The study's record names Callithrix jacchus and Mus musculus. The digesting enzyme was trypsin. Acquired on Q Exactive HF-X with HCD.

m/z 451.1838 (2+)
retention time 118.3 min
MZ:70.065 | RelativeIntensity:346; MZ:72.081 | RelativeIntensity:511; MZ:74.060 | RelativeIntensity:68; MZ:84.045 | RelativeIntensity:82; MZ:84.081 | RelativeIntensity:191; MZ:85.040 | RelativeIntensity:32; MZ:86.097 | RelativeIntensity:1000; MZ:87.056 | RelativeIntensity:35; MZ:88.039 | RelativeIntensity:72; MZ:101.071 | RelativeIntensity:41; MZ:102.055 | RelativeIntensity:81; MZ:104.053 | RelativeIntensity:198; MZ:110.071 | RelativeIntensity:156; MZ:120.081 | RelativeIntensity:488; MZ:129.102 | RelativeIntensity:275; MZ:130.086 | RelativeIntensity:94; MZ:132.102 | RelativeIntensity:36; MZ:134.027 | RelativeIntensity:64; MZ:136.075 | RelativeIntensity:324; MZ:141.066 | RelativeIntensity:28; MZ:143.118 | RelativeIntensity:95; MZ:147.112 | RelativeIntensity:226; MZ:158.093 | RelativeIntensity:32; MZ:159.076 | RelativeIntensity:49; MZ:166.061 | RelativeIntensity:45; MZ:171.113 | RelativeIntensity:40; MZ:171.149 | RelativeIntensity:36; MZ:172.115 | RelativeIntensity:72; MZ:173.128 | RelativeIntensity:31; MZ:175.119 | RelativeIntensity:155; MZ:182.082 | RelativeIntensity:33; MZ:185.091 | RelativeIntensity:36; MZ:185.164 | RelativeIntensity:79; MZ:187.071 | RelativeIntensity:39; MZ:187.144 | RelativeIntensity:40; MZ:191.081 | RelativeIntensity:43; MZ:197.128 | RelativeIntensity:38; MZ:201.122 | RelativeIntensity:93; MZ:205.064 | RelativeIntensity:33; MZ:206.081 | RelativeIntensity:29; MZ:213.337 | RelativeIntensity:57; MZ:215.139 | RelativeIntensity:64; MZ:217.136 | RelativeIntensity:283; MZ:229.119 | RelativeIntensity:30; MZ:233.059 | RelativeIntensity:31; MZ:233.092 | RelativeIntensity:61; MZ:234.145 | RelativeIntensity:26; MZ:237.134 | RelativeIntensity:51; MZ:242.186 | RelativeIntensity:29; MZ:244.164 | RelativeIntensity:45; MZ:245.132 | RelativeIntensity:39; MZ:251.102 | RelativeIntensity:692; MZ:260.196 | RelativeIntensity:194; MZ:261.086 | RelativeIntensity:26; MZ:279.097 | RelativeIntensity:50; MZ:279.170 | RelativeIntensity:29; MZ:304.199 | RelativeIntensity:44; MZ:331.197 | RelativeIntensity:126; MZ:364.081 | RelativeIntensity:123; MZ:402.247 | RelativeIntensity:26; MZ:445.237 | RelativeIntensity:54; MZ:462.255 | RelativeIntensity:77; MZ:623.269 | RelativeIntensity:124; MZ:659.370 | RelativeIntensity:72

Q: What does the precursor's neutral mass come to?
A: By the relation M = (m/z − 1.00728) × 2, M is 900.353 Da.

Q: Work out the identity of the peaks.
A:
y1	147.112
y2	260.196
y4	462.255
y5	623.269
b2	279.097
y1-18	129.102
y1-17	130.086
y2-18	242.186
b2-18	261.086
a1	88.039
a2	251.102
internal-C[Carboxymethyl]SD	364.081
imm. K-17	84.081
imm. L/I	86.097
imm. Y	136.075

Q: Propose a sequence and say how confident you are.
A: DYC[Carboxymethyl]SDLK (98%)